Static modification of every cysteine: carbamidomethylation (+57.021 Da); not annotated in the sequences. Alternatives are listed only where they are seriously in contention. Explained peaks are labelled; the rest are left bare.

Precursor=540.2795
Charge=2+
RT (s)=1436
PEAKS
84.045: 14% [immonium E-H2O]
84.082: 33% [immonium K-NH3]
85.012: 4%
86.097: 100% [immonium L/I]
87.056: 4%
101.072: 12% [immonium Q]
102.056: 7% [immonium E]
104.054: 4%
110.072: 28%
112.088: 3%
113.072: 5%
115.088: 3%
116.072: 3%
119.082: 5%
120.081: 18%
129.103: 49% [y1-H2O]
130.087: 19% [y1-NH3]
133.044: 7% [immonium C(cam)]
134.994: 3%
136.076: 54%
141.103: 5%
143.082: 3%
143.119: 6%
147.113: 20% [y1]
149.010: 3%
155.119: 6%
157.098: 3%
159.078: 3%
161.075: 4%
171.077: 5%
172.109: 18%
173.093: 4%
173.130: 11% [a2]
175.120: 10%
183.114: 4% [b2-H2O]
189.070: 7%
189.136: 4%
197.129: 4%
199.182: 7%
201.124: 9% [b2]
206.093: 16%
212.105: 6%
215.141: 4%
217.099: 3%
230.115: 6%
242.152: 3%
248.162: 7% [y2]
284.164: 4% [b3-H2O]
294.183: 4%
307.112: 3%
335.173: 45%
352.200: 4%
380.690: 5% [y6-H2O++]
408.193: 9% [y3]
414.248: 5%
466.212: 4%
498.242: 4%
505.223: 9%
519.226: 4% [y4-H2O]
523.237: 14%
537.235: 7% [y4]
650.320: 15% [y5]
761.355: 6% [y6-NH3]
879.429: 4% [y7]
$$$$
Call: LSTQLECTK
Assignment confidence: strong
Modifications: only the fixed ones | Precursor mass error: +10.7 ppm | Intensity explained: 49% | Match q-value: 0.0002 | Observed mass: 1078.544 Da

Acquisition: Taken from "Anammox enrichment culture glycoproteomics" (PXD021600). Species listed for the study: Candidatus Kuenenia stuttgartensis and Candidatus Brocadia sapporoensis. The study characterises the surface-layer protein glycosylation of anammox bacteria, mainly Ca. Kuenenia stuttgartiensis, using a new untargeted glycoproteomics approach that bins glycan masses from high-resolution shotgun proteomics data. Enrichment culture biomass and a gel-isolated putative surface-layer protein of Ca. Brocadia sapporoensis were analysed. Recorded for this sample: material: enrichment culture biomass. The protease here was trypsin. These are HCD spectra acquired on Q Exactive.